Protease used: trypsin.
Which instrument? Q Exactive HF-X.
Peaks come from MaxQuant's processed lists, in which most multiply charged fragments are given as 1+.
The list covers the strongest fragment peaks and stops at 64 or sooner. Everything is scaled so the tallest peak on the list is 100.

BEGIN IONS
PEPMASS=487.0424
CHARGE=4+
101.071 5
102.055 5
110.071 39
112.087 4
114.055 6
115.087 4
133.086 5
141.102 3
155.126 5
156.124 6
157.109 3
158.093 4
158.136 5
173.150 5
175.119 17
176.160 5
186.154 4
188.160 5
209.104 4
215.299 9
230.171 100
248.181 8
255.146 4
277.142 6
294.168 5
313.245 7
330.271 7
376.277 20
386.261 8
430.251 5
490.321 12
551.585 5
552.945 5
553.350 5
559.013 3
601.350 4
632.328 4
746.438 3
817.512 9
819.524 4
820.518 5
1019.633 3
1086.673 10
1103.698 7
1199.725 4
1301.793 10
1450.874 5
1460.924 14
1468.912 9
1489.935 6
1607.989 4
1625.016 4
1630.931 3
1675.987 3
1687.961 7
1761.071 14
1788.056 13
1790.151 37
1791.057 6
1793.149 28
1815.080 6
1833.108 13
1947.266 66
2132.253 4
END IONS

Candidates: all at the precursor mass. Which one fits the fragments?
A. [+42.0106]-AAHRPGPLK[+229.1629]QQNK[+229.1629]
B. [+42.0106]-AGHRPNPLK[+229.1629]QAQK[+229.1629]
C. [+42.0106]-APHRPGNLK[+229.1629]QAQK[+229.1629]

A = [+42.0106]-AAHRPGPLK[+229.1629]QQNK[+229.1629].

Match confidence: 99%
Labelled peaks:
  101.07 Q immonium
  110.07 H immonium
  112.09 R-NH3 immonium
  114.06 b1
  230.17 tag ion
  376.28 y1
  490.32 y2
  601.35 y3-NH3
  632.33 b6
  746.44 y4
  1086.67 y5-NH3
  1103.70 y5
  1199.73 b9
  1450.87 y9-NH3
  1761.07 y11
  1815.08 y12-NH3